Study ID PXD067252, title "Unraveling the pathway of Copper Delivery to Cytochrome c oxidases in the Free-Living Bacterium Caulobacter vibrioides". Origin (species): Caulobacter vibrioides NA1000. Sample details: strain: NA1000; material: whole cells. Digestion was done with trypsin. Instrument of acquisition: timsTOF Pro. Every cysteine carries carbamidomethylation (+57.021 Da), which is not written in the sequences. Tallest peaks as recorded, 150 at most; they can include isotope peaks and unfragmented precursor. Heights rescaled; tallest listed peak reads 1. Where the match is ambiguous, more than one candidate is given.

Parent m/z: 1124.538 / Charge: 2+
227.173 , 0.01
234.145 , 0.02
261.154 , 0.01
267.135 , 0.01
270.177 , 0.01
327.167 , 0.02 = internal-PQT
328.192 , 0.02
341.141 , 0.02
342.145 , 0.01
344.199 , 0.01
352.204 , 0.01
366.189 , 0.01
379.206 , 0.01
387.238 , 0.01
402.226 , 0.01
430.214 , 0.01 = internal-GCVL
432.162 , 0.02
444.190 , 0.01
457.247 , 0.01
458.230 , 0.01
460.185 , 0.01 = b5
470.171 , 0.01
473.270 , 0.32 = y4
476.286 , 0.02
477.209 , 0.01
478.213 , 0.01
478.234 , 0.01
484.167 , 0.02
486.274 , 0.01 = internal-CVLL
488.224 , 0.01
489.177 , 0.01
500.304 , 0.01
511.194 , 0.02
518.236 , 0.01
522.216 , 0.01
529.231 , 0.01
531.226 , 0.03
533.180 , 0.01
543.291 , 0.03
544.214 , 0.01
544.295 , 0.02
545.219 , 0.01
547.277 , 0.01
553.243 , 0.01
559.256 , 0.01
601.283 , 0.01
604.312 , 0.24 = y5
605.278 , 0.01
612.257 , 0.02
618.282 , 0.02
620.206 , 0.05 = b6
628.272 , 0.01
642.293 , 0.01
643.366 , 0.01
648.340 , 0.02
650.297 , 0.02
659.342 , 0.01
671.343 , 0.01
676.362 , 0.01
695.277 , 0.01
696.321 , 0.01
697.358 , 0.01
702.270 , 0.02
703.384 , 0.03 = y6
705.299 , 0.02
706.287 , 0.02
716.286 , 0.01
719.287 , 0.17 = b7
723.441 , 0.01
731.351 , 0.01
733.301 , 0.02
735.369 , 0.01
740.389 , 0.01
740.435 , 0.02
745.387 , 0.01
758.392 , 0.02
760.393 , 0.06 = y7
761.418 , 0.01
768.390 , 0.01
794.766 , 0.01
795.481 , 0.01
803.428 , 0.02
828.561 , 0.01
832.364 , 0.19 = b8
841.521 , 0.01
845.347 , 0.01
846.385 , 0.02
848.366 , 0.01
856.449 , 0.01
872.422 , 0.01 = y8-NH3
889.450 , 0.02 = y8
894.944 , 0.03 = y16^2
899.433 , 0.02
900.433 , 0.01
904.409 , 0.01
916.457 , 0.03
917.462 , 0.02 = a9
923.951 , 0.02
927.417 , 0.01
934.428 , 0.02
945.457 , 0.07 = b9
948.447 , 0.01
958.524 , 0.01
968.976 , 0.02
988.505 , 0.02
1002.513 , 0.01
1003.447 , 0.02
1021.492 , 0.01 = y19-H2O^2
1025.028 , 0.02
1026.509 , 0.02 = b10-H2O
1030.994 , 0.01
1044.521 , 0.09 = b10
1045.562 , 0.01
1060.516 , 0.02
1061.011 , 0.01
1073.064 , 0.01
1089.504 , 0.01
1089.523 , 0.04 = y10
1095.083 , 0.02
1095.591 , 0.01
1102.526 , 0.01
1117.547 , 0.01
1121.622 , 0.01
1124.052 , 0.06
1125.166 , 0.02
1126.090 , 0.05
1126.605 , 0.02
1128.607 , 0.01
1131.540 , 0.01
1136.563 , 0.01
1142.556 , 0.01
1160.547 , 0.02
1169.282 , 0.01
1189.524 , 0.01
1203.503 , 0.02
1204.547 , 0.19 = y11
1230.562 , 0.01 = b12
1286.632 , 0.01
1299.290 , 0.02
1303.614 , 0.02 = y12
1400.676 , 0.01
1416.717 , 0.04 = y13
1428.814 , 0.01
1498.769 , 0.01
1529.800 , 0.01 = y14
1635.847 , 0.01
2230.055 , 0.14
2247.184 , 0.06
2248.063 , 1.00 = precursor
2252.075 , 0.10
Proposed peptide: GMVDGCVLLVDAEEGVMPQTK
How sure: 99%
PTMs: only the fixed ones
Share of listed intensity explained: 57%
Bond coverage: 13 of 20
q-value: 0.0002
Observed mass: 2247.061 Da
Termini: one end was not made by the enzyme
Residues the ladder does not order: G1-G5, P18-K21